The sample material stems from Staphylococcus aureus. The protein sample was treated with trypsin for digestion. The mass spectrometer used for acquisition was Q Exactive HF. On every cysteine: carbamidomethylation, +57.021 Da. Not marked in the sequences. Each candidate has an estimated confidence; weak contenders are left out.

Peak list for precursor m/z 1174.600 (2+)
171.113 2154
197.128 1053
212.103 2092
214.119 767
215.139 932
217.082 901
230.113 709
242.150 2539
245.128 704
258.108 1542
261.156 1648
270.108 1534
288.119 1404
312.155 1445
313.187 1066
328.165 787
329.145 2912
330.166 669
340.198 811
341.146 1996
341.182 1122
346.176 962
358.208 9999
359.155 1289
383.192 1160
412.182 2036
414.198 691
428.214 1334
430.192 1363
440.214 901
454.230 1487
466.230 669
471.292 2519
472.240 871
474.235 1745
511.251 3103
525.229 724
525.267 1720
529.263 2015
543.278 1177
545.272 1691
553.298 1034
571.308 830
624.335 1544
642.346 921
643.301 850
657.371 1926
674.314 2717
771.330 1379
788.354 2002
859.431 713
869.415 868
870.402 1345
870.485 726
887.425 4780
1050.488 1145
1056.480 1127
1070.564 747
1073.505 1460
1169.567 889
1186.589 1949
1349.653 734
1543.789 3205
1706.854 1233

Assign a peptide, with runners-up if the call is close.
VAAADTIYPFTQAENVWLPNK - 99%

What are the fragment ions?
y2 261.16
y3 358.21
y4 471.29
y5 657.37
y7 870.49
y9 1070.56
y13 1543.79
y14 1706.85
b2 171.11
b3 242.15
b4 313.19
b5 428.21
b6 529.26
b7 642.35
y3-H2O 340.20
y3-NH3 341.18
b6-H2O 511.25
b7-H2O 624.34
internal-AAA 214.12
internal-AAD 258.11
internal-ADT-H2O 270.11
internal-ADT 288.12
internal-DTI-H2O 312.16
internal-PFT-H2O 328.17
internal-QAE 329.15
internal-DTI 330.17
internal-PFT 346.18
internal-AADT 359.16
internal-AENV 414.20
internal-TQAE 430.19
internal-PFTQ 474.24
internal-PFTQA 545.27
internal-PFTQAE 674.31